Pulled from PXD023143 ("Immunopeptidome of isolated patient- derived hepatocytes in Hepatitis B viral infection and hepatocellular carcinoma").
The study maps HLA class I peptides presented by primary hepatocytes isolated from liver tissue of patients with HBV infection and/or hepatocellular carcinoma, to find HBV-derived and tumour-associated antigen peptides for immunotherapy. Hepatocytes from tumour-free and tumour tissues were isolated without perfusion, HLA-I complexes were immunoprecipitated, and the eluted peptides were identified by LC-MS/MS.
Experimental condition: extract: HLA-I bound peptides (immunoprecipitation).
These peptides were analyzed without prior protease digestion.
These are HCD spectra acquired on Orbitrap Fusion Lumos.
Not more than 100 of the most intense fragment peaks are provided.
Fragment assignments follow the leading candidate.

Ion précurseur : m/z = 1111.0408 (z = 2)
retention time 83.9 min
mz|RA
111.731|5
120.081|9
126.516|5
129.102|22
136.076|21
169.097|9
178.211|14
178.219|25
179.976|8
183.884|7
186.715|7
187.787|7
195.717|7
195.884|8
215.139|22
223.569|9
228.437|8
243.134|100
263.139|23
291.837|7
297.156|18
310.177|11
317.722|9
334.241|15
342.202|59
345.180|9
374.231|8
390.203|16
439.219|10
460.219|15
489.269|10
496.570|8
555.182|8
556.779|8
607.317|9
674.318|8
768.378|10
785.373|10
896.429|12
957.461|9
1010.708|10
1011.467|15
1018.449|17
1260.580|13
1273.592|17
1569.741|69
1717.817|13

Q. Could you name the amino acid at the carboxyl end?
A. It is tyrosine (Y).

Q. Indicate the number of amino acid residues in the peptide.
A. 18 residues in total.

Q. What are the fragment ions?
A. y2 (310.177); y3 (439.219); y6 (768.378); y7 (896.429); y8 (1011.467); y10 (1273.592); y13 (1569.741); y13^2+ (785.373); b2 (243.134); b3 (342.202); a2 (215.139); int(PA) (169.097); int(VY) (263.139); int(PAQ) (297.156); int(PAQY) (460.219); int(PAQYVD) (674.318); immonium F (120.081); immonium Y (136.076)

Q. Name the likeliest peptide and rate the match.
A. LEVYFPAQYVDQTDLEKY 98%

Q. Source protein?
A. Hydroxymethylglutaryl-CoA synthase, mitochondrial (HMGCS2, P54868), residues 59 to 76.

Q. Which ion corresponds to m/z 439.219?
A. The annotation at m/z 439.219 is y3, which stands for the last 3 residues (EKY), charge 1+.

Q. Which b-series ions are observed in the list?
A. b2 and b3.